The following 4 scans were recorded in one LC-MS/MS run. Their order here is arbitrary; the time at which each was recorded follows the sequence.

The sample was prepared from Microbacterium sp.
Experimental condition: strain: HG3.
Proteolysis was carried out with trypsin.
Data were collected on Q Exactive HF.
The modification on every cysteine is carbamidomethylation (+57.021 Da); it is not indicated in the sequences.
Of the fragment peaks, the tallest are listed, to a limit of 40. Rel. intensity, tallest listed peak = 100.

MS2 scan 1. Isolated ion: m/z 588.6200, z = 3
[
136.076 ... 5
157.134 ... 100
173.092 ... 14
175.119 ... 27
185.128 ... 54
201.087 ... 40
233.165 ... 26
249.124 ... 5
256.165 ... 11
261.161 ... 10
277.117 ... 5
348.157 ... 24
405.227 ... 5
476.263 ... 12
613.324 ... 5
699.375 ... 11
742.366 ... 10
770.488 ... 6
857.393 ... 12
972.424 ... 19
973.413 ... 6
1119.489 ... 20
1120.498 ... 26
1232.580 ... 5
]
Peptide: ALAEFLFDDEHAMVR 99%
Ions assigned: [(157.13, "a2"), (173.09, "int AE-CO"), (175.12, "y1"), (185.13, "b2"), (201.09, "int AE"), (233.17, "int FL-CO"), (249.12, "int EF-CO"), (256.17, "b3"), (261.16, "int FL"), (277.12, "int EF"), (348.16, "int AEF"), (405.23, "y3"), (476.26, "y4"), (613.32, "y5"), (742.37, "y6"), (857.39, "y7"), (972.42, "y8"), (1119.49, "y9"), (1120.50, "y9 isotope"), (1232.58, "y10")]
Retention time: 81.9 min

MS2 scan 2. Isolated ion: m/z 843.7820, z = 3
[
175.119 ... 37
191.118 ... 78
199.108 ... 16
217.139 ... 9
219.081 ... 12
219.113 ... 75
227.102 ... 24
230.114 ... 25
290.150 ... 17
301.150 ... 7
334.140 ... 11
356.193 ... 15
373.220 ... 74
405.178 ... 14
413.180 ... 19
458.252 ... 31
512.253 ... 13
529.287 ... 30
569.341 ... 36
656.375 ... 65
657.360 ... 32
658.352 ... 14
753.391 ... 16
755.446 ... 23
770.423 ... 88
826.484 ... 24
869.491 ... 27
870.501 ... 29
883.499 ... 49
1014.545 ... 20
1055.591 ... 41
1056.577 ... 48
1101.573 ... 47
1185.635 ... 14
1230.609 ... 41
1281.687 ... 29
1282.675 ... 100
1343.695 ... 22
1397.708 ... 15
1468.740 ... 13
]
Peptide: M[+15.9949]AKPVIVATQMLESMINSPVPTR 99%
Ions assigned: [(175.12, "y1"), (199.11, "int PT"), (219.08, "b2"), (230.11, "int TQ"), (301.15, "int ATQ"), (356.19, "y3-NH3"), (373.22, "y3"), (569.34, "y5"), (656.38, "b6"), (753.39, "y7-NH3"), (755.45, "b7"), (770.42, "y7"), (826.48, "b8"), (883.50, "y8"), (1014.55, "y9"), (1055.59, "b10"), (1101.57, "y10"), (1230.61, "y11"), (1281.69, "b12-H2O"), (1282.68, "b12-NH3"), (1343.70, "y12")]
Retention time: 104.1 min

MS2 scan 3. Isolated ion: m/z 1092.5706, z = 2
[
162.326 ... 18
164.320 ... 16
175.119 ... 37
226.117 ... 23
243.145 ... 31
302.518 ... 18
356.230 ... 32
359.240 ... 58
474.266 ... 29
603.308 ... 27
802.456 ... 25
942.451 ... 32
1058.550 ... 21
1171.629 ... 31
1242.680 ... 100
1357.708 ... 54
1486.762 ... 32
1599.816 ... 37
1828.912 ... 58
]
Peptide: NKLNDLEDALQQAKEDLAR 99%
Ions assigned: [(175.12, "y1"), (226.12, "b2-NH3"), (243.15, "b2"), (356.23, "b3"), (359.24, "y3"), (474.27, "y4"), (603.31, "y5"), (942.45, "b8"), (1058.55, "y9"), (1171.63, "y10"), (1242.68, "y11"), (1357.71, "y12"), (1486.76, "y13"), (1599.82, "y14"), (1828.91, "y16")]
Retention time: 83.7 min

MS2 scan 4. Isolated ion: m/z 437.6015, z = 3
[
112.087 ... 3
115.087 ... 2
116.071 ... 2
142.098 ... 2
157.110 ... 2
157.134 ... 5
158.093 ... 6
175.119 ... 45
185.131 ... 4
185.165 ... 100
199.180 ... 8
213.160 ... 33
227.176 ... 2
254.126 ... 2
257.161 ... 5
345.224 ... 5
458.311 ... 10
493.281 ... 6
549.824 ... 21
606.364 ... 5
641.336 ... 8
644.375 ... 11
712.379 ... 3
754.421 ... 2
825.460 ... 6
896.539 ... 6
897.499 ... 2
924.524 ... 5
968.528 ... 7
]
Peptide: VLIANRGEIAVR 99%
Ions assigned: [(112.09, "imm(R-NH3)"), (157.11, "y1-H2O"), (158.09, "y1-NH3"), (175.12, "y1"), (185.17, "a2"), (199.18, "int LI-CO"), (213.16, "b2"), (227.18, "int LI"), (257.16, "y2-NH3"), (345.22, "y3"), (458.31, "y4"), (493.28, "y9 2+"), (549.82, "y10 2+"), (606.36, "y11 2+"), (644.38, "y6"), (897.50, "y8-NH3"), (968.53, "y9-NH3")]
Retention time: 29.0 min